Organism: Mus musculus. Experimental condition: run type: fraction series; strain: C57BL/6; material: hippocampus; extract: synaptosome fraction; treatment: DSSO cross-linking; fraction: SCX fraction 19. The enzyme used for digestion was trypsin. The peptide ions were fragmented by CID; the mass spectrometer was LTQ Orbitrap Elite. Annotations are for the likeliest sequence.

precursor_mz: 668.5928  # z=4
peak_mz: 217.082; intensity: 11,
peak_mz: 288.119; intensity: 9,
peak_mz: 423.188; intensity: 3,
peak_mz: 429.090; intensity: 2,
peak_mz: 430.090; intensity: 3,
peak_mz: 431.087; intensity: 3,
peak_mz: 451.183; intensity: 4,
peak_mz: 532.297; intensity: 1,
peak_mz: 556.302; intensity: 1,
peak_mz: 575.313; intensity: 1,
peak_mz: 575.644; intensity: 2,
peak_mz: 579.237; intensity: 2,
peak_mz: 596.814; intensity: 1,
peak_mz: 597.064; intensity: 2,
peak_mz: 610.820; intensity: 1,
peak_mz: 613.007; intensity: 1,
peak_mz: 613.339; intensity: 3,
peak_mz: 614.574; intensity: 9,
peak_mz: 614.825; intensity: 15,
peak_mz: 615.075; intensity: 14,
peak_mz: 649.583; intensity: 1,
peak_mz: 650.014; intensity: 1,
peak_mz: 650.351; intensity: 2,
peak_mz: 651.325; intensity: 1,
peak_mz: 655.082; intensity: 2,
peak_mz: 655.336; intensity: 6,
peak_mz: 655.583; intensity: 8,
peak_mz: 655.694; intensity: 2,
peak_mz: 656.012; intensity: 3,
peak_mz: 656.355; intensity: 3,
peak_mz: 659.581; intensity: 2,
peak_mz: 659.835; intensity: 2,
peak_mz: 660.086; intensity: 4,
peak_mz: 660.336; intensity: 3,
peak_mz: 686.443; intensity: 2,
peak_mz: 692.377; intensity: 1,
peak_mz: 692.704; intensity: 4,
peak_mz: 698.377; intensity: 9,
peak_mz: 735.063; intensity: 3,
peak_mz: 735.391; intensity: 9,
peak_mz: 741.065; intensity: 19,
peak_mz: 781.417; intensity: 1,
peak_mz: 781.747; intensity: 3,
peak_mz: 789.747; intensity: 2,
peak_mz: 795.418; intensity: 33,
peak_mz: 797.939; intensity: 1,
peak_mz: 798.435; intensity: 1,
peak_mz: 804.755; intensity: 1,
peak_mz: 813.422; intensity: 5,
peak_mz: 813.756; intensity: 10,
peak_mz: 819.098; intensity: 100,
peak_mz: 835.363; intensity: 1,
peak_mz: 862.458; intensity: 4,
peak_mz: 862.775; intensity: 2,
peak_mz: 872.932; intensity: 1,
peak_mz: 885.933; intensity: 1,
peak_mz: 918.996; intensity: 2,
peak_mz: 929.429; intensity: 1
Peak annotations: 686.443 is y6, 797.939 is y13^2+, 532.297 is y13^3+, 862.458 is y14^2+, 575.313 is y14^3+, 918.996 is y15^2+, 613.007 is y15^3+, 655.694 is y16^3+, 698.377 is y17^3+, 741.065 is y18^3+, 795.418 is y19^3+, 596.814 is y19^4+, 819.098 is y20^3+, 614.574 is y20^4+, 217.082 is b2, 288.119 is b3, 451.183 is b4, 579.237 is b5, 835.363 is b7, 929.429 is b15^2+, 423.188 is a4, 575.644 is y14^3+ M+1, 597.064 is y19^4+ M+1, 613.339 is y15^3+ M+1, 614.825 is y20^4+ M+1, 615.075 is y20^4+ M+2, 798.435 is y13^2+ M+1
Putative peptide: SEAYQQQIEMERLNHQAELLLK [90%]
Calculated mass: 2670.3435 Da; Error: -0.5 ppm; Backbone bonds with an ion: 10 of 21; Protein: Dystonin (Dst, Q91ZU6); Protein's organism: Mus musculus; Neutral mass: 2670.342 Da; Order not fixed by the main ion series: S1-E2, M10-H15, A17-K22